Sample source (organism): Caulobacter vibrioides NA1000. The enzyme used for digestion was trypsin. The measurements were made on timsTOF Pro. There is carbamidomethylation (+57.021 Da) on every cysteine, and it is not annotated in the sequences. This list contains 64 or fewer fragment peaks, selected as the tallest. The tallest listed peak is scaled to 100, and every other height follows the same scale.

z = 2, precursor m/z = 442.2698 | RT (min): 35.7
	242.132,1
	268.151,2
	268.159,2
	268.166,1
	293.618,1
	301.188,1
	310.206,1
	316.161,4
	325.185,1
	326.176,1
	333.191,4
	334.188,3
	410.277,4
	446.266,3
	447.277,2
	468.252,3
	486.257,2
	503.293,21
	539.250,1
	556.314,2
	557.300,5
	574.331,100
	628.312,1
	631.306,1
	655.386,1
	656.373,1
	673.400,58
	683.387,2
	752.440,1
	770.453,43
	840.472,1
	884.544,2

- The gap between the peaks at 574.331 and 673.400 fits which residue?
  The difference is 99.069, which corresponds to valine (V), residue mass 99.068.

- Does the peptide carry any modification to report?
  No, none to report.

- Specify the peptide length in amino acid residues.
  9 residues in total.

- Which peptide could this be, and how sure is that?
  LPVAGLGTR [almost certain, 99%]

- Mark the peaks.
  {"574.331": "y6+", "673.400": "y7+", "770.453": "y8+", "503.293": "y5+", "557.300": "y6-NH3+", "316.161": "y3-NH3+", "333.191": "y3+", "556.314": "y6-H2O+", "325.185": "int. PVAG", "752.440": "y8-H2O+", "656.373": "y7-NH3+", "655.386": "y7-H2O+", "268.166": "int. PVA"}

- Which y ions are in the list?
  y3, y5, y6, y7 and y8.

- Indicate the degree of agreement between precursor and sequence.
  Since the calculated m/z is 442.2716, the error works out to -4.1 ppm.

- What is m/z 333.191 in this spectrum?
  The ion at m/z 333.191 is y3+, corresponding to the last 3 residues (GTR), charge 1+.